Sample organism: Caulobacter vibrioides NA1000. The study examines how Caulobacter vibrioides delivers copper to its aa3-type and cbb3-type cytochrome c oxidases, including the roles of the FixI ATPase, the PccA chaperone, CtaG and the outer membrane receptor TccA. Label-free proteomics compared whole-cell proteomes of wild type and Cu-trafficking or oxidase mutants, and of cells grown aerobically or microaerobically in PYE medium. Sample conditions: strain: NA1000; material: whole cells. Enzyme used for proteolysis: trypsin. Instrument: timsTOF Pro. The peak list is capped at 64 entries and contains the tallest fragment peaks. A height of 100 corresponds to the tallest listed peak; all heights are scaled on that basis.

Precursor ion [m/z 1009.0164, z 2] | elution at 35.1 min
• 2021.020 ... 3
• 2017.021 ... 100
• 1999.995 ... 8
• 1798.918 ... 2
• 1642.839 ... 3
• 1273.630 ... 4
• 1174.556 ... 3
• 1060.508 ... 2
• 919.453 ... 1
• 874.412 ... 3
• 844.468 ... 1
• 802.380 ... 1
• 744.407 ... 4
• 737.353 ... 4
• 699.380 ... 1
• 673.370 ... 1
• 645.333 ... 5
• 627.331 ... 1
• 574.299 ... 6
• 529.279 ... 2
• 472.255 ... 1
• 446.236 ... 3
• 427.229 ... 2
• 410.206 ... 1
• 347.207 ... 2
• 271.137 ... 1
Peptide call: AFGVQAAVVNSVHYQGVDR, confident
Formula: C89H137N27O27
Theoretical neutral mass: 2016.0177 Da
Matched intensity: 85%
Cleavages seen: 10 of 18
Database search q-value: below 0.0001
Source protein: Glutamine amidotransferase, class I (CCNA_03234, A0A0H3CCN4)
Protein positions: 168-186
Neutral mass: 2016.018 Da
Residues the ladder does not order: A1-F2, G3-V4, Q5-A6, S11-V12, Y14-Q15, G16-R19
Peak identities:
446.24 → y4
737.35 → y6
874.41 → y7
1060.51 → y9
1174.56 → y10
1273.63 → y11
1642.84 → y15
1798.92 → y17
574.30 → b6
645.33 → b7
744.41 → b8
627.33 → b7-H2O
2017.02 → prec